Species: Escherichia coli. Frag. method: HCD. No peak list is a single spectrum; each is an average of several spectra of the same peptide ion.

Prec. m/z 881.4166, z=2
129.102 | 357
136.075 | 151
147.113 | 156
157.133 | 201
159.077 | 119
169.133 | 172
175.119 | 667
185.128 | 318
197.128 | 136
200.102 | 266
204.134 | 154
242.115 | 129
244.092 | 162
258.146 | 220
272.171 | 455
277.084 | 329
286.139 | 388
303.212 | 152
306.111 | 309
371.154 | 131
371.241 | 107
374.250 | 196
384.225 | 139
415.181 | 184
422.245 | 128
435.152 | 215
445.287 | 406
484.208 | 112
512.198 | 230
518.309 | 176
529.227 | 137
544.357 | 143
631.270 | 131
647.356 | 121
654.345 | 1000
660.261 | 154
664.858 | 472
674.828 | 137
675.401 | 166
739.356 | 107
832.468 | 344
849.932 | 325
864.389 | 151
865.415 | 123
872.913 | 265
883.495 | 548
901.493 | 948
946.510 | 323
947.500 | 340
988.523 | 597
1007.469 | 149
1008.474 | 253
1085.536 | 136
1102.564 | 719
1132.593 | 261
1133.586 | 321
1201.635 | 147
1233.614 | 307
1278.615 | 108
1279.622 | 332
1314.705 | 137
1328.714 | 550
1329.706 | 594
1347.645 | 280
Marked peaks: 175.12 -> y1 +R | 303.21 -> y2 +K | 374.25 -> y3 +A | 445.29 -> y4 +A | 544.36 -> y5 +V | 675.40 -> y6 +M | 901.49 -> y8 +PE | 988.52 -> y9 +S | 1102.56 -> y10 +N | 1233.61 -> y11 +M | 1347.65 -> y12 +N | 286.14 -> b3 +DGL | 415.18 -> b4 +E | 529.23 -> b5 +N | 660.26 -> b6 +M | 1085.54 -> y10-NH3 | 512.20 -> b5-NH3 | 258.15 -> a3
Likeliest peptide: DGLENMNSPEMVAAKR (confidence 99%)
Modifications: none
Chemical formula: C71H120N22O26S2
Monoisotopic mass: 1760.8186 Da
Explained intensity: 34%
Protein: Small ribosomal subunit protein uS5 (rpsE, P0A7W1)
Position in protein: 142-157
Order taken from the database: D1-L3, P9-E10